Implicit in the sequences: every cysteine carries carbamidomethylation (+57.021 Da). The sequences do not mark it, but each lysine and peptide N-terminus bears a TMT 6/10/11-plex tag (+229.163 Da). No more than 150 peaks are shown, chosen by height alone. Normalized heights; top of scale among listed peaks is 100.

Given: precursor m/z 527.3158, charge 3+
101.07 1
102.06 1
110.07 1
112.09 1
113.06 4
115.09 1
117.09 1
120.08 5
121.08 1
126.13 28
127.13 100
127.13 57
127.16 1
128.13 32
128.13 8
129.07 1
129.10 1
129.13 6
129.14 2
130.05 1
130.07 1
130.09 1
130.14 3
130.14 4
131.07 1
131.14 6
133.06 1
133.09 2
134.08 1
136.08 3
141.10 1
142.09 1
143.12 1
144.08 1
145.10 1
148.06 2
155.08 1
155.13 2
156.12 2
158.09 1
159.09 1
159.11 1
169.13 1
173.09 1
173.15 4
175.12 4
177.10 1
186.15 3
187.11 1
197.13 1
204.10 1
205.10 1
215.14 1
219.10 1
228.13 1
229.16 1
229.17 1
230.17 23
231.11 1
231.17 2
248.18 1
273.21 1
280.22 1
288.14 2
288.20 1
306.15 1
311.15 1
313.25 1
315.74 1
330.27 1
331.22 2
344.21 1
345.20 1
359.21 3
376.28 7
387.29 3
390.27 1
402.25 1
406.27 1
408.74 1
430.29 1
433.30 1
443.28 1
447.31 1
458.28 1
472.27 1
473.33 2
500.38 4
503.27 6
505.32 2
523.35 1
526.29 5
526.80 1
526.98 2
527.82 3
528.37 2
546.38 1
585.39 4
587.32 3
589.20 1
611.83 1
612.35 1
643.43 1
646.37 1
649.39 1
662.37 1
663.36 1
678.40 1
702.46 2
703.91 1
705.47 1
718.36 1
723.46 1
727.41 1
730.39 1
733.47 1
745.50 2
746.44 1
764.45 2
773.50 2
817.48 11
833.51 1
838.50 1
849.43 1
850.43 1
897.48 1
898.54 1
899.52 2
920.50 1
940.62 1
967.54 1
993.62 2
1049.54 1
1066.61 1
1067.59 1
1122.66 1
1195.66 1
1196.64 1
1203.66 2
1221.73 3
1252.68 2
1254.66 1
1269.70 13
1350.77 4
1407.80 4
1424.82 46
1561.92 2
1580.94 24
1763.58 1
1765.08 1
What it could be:
* EVEMKEK | about even, 55%
Observed mass: 1578.926 Da
Assignments: Imm-E (102.06), reporter (126.13), reporter (127.13), reporter (127.13), reporter (128.13), reporter (128.13), reporter (129.13), reporter (129.14), reporter (130.14), reporter (130.14), reporter (131.14), tag ion (230.17), tag ion 13C (231.17), a1+ (331.22), b1+ (359.21), y1+ (376.28), a2+ (430.29), b2+ (458.28), y2+ (505.32), b3+ (587.32), b4+ (718.36), y4+ (993.62), y5+ (1122.66), y6+ (1221.73)

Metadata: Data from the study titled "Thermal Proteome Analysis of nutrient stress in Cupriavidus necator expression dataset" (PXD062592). Species: Cupriavidus necator H16. Conditions of this sample: strain: H16; material: cells. The peptides result from digestion with trypsin. Data were collected on Q Exactive. The peak lists were processed by MaxQuant, which moves fragments of known charge to their 1+ m/z.